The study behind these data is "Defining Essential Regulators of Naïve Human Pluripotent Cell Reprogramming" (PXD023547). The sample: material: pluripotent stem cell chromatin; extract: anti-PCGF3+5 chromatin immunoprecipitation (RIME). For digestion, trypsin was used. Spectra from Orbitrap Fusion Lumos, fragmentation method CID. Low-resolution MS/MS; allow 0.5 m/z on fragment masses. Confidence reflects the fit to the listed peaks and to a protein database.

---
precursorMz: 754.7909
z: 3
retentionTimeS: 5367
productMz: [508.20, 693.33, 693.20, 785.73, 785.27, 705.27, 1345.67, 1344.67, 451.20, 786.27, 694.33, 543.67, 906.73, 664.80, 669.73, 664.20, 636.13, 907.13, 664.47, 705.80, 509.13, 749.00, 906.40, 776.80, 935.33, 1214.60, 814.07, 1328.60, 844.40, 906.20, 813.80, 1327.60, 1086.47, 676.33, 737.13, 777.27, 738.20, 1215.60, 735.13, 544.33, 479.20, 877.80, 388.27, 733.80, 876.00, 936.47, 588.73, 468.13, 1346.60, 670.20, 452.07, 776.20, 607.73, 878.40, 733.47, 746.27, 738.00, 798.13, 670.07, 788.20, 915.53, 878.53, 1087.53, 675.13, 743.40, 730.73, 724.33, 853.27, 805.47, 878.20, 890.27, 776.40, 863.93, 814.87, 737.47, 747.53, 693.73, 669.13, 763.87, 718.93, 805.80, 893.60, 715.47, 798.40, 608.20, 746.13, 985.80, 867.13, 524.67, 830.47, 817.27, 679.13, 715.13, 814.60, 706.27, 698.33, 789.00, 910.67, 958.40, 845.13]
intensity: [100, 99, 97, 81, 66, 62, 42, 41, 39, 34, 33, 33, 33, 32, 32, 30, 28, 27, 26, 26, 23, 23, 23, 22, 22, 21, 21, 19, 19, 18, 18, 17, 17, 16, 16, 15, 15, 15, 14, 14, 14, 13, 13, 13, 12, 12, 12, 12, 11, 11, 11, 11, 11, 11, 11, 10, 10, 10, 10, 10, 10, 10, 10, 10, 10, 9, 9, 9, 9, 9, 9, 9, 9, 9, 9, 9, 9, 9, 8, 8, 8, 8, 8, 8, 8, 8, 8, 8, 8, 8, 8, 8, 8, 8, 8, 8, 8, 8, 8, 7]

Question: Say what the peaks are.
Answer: 451.20 (y1 +K(+304.21)) | 508.20 (y2 +G) | 636.13 (y3 +Q) | 693.33 (y4 +G) | 935.33 (y5 +K(+114.03)) | 588.73 (y7^2 +QL) | 715.47 (b4) | 844.40 (b5 +E) | 1086.47 (b7 +LE) | 543.67 (b7^2) | 1214.60 (b8 +Q) | 607.73 (b8^2) | 1327.60 (b9 +L) | 664.80 (b9^2) | 785.73 (b10^2 +K(+114.03)) | 814.07 (b11^2 +G) | 877.80 (b12^2 +Q) | 906.73 (b13^2 +G) | 698.33 (b4-NH3) | 452.07 (y1 M+1) | 509.13 (y2 M+1) | 936.47 (y5 M+1) | 1087.53 (b7 M+1) | 1215.60 (b8 M+1)

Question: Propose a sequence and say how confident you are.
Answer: (+304.21)-ILLAELEQLK(+114.03)GQGK(+304.21) - probable

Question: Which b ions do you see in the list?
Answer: b4, b5, b7, b8, b9, b10, b11, b12 and b13.

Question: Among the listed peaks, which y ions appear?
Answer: y1, y2, y3, y4, y5 and y7.

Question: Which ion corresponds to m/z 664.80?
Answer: m/z 664.80: b9^2, the first 9 residues (ILLAELEQL), charge 2+.

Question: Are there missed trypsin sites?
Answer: Missed cleavages: none.